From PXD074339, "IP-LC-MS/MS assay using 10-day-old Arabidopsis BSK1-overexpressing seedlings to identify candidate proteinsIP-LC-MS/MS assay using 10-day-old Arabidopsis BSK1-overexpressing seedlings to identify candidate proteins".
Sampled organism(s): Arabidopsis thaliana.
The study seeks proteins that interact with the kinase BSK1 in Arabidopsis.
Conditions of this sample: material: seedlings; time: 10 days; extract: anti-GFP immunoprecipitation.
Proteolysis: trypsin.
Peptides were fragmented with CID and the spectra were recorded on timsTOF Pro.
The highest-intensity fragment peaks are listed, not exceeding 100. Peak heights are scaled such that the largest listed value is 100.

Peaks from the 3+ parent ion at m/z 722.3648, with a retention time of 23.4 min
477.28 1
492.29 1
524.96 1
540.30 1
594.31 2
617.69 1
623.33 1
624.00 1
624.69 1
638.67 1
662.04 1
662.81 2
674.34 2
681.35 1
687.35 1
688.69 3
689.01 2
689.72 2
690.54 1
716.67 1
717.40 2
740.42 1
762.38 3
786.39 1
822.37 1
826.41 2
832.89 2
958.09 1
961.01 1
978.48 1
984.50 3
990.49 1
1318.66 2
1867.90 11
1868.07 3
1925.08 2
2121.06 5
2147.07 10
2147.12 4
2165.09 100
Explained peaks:
mz,ion
594.31,b10^2+
674.34,b11^2+
688.69,y17^3+
716.67,precursor-NH3^3+
717.40,y6
762.38,y12^2+
826.41,y13^2+
832.89,b14^2+
978.48,y8
1867.90,y15
2165.09,precursor
Candidate: TPVSEKVTK(cam)C(cam)C(cam)TESLVNR
Confidence: 35%
Observed mass: 2164.073 Da